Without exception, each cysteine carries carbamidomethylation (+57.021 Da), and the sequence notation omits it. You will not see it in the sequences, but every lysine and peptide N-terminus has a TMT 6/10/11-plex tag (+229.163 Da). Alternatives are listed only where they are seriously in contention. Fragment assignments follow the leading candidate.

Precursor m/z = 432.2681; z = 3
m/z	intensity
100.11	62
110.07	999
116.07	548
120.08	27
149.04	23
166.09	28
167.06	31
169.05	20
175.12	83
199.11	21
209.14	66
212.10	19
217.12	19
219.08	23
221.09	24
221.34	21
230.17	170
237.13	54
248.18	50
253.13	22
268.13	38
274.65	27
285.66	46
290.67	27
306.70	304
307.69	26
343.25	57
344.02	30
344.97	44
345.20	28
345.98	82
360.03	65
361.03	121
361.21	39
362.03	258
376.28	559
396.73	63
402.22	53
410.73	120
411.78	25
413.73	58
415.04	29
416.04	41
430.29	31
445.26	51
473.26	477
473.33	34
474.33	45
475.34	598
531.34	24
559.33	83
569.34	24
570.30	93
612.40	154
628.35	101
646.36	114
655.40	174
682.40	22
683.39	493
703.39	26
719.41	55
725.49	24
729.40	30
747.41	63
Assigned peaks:
| m/z | ion |
|---|---|
| 376.28 | y1 |
| 475.34 | y2 |
| 612.40 | y3 |
| 306.70 | y3^2 |
| 725.49 | y4 |
| 411.78 | y5^2 |
| 345.20 | b1 |
| 402.22 | b2 |
| 473.26 | b3 |
| 570.30 | b4 |
| 683.39 | b5 |
| 410.73 | b6^2 |
| 445.26 | a3 |
| 655.40 | a5 |
| 209.14 | int. HV-CO |
| 237.13 | int. HV |
| 110.07 | immonium H |
| 230.17 | whole tag |
Top hit: DGAPLHVK
Reliability: firm
Competing matches: -
Calculated mass: 1293.7811 Da
Mass error: +1.1 ppm
Share of listed intensity explained: 62%
Backbone bonds with an ion: 7 of 7
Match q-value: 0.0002
Stretches of unproven order: none

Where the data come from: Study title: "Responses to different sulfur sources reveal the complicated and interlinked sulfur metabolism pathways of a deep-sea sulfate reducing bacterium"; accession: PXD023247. The sample was taken from Oceanidesulfovibrio marinus. Experimental condition: run type: fraction series; strain: CS1; material: cells. The proteins were cleaved with trypsin. Measured on Q Exactive Plus (HCD).